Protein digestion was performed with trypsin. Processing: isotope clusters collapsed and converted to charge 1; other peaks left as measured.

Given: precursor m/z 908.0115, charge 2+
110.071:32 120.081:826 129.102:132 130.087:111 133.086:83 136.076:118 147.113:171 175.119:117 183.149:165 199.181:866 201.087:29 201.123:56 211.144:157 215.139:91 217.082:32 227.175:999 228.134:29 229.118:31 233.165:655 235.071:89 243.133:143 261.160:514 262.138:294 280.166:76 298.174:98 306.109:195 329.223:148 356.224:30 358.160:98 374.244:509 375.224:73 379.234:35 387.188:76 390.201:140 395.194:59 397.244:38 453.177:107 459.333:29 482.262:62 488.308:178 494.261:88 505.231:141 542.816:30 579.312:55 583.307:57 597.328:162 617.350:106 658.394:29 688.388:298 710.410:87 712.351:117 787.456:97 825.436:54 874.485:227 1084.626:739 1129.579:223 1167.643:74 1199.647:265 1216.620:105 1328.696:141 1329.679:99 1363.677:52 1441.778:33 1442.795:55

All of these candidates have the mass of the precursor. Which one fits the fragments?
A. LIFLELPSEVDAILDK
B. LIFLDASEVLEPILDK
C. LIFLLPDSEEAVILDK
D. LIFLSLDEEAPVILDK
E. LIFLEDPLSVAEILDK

E, peptide LIFLEDPLSVAEILDK. b and y ions with a match: 9 for A, 8 for B, 9 for C, 8 for D and 15 for E.

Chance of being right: 0.99
Ion assignments:
| m/z | ion |
|---|---|
| 147.11 | y1 |
| 262.14 | y2 |
| 375.22 | y3 |
| 488.31 | y4 |
| 617.35 | y5 |
| 688.39 | y6 |
| 787.46 | y7 |
| 874.49 | y8 |
| 1084.63 | y10 |
| 542.82 | y10++ |
| 1199.65 | y11 |
| 1328.70 | y12 |
| 1441.78 | y13 |
| 227.18 | b2 |
| 374.24 | b3 |
| 129.10 | y1-H2O |
| 130.09 | y1-NH3 |
| 199.18 | a2 |
| 183.15 | internal-PL-CO |
| 201.09 | internal-AE |
| 201.12 | internal-LS |
| 211.14 | internal-PL |
| 215.14 | internal-LE-CO |
| 229.12 | internal-LD |
| 233.17 | internal-IF-CO |
| 243.13 | internal-LE |
| 261.16 | internal-IF |
| 280.17 | internal-PLS-H2O |
| 298.17 | internal-PLS |
| 358.16 | internal-LED |
| 387.19 | internal-SVAE |
| 390.20 | internal-FLE |
| 397.24 | internal-PLSV |
| 505.23 | internal-FLED |
| 597.33 | internal-PLSVAE |
| 120.08 | immonium F |